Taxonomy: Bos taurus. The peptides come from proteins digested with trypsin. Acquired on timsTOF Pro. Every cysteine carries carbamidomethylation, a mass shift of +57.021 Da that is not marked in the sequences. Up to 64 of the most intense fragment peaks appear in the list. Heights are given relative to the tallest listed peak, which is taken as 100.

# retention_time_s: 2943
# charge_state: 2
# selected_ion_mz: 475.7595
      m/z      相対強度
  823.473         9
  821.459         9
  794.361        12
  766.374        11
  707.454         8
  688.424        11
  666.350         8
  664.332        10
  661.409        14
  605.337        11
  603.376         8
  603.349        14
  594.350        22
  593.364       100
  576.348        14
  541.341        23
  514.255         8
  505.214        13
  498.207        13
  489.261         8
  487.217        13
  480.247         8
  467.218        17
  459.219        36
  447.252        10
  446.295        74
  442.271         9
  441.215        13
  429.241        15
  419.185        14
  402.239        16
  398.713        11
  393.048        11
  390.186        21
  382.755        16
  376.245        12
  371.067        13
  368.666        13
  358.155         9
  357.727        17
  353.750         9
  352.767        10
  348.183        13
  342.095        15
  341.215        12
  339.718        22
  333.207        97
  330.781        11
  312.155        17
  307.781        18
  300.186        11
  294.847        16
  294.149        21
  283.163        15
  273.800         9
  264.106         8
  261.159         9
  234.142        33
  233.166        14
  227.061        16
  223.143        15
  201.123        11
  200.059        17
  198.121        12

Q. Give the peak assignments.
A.
* 227.06 = b(2)-H2O
* 234.14 = y(2)
* 300.19 = int IVS
* 333.21 = y(3)
* 358.16 = b(3)
* 402.24 = y(7)-H2O^2
* 446.30 = y(4)
* 447.25 = int FIVS
* 487.22 = b(4)-H2O
* 505.21 = b(4)
* 576.35 = y(5)-NH3
* 593.36 = y(5)
* 688.42 = y(6)-H2O
* 821.46 = y(7)

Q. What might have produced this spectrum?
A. EDLFIVSK (high, 98%)

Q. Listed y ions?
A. y2, y3, y4, y5 and y7.

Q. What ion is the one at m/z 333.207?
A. The ion at m/z 333.207 is y(3), corresponding to the last 3 residues (VSK), charge 1+.